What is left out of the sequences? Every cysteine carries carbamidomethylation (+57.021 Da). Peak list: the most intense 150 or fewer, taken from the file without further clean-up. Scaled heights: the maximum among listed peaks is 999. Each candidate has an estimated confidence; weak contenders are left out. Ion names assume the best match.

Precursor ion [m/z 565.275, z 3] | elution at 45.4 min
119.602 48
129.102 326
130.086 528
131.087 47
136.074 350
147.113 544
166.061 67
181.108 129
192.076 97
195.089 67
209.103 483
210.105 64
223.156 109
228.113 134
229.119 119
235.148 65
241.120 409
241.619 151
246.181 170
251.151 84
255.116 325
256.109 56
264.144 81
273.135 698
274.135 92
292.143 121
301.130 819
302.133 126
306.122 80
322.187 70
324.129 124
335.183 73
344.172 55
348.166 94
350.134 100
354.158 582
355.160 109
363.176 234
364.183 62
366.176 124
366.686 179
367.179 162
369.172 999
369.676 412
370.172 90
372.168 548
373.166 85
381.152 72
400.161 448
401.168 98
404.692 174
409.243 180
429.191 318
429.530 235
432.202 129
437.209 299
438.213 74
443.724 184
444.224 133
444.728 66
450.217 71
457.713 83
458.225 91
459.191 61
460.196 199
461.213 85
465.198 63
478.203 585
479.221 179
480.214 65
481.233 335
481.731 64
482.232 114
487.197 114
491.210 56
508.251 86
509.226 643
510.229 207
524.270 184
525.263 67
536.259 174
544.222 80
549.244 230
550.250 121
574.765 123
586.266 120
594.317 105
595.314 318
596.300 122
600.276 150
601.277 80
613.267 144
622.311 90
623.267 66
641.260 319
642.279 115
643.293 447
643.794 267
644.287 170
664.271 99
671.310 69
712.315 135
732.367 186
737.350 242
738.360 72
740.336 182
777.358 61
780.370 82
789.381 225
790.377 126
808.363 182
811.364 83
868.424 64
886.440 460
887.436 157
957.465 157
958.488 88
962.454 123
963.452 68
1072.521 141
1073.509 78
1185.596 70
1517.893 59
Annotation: y1 at 147.11 | y2 at 246.18 | y3 at 409.24 | y4 at 524.27 | y5 at 595.31 | y6 at 732.37 | y6 2+ at 366.69 | y7 at 789.38 | y8 at 886.44 | y8 2+ at 443.72 | y9 at 957.47 | y10 at 1072.52 | y11 at 1185.60 | b2 at 301.13 | b3 at 372.17 | b4 at 509.23 | b4 2+ at 255.12 | b5 at 622.31 | b6 at 737.35 | b6 2+ at 369.17 | b7 at 808.36 | b7 2+ at 404.69 | b9 at 962.45 | b12 2+ at 643.29 | y1-H2O at 129.10 | y1-NH3 at 130.09 | y8-H2O at 868.42 | b3-H2O at 354.16 | b4-H2O at 491.21 | a2 at 273.14 | a3 at 344.17 | a4 at 481.23 | a5 at 594.32 | internal-AH-CO at 181.11 | internal-GH at 195.09 | internal-AH at 209.10 | internal-HI-CO at 223.16 | internal-ID at 229.12 | internal-HI at 251.15 | internal-PGH at 292.14 | internal-AHI at 322.19 | internal-HAD at 324.13 | internal-ADY at 350.13 | internal-APGH at 363.18 | internal-HID at 366.18 | internal-GHAD at 381.15 | internal-PGHAD at 478.20 | internal-HADY at 487.20 | imm. Y at 136.07 | internal-AH isotope at 210.11 | b2 isotope at 302.13 | b3-H2O isotope at 355.16 | internal-APGH isotope at 364.18 | b6 2+ isotope at 369.68 | y8 2+ isotope at 444.22 | y8 2+ 2nd isotope at 444.73 | b4 isotope at 510.23 | b12 2+ isotope at 643.79 | b6 isotope at 738.36 | y8 isotope at 887.44 | b9 isotope at 963.45
Likeliest peptide: HYAHIDAPGHADYVK (0.99)
Molecular formula: C77H108N22O22
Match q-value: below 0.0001
From protein: Elongation factor Tu (tuf, Q04N79)
Position in protein: 79-93
Organism: Streptococcus pneumoniae
Neutral mass: 1692.803 Da
Order not fixed by the main ion series: H1-Y2

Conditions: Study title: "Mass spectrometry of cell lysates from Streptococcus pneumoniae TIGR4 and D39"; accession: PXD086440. Organisms in this study: Streptococcus pneumoniae TIGR4 and Streptococcus pneumoniae D39. Recorded for this sample: strain: D39; genotype: wild type; material: cell lysate; extract: size-exclusion fractions 4-5, >10 kDa, SDS-PAGE band. Protease: trypsin. Analysis was carried out on Q Exactive HF.